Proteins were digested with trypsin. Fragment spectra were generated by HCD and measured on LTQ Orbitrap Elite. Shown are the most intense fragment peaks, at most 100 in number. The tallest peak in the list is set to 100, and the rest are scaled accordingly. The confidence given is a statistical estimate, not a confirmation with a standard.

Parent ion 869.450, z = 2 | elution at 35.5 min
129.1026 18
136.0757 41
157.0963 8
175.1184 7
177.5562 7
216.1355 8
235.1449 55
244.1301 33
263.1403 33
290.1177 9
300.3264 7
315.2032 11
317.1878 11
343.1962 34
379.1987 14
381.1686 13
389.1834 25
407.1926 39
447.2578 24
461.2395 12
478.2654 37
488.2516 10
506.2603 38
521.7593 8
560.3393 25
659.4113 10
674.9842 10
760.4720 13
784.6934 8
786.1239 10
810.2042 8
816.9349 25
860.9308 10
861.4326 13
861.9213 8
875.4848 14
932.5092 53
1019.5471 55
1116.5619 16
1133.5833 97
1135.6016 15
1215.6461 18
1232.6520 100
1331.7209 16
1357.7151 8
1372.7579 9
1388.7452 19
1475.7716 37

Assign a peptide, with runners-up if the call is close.
VYSGVVNSGDTVLNSVK
Confidence: 99%
Could also be: nothing close

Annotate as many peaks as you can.
129.1026 = y1-H2O; 136.0757 = Imm-Y; 157.0963 = internal-GV; 235.1449 = a2; 244.1301 = internal-SGV; 263.1403 = b2; 315.2032 = y3-H2O; 343.1962 = internal-SGVV; 379.1987 = a4; 389.1834 = b4-H2O; 407.1926 = b4; 447.2578 = y4; 478.2654 = a5; 488.2516 = b5-H2O; 506.2603 = b5; 560.3393 = y5; 659.4113 = y6; 875.4848 = y8; 932.5092 = y9; 1019.5471 = y10; 1116.5619 = y11-NH3; 1133.5833 = y11; 1232.6520 = y12; 1331.7209 = y13; 1388.7452 = y14; 1475.7716 = y15

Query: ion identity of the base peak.
m/z 1232.6520 = y12; the last 12 residues (VNSGDTVLNSVK), charge 1+.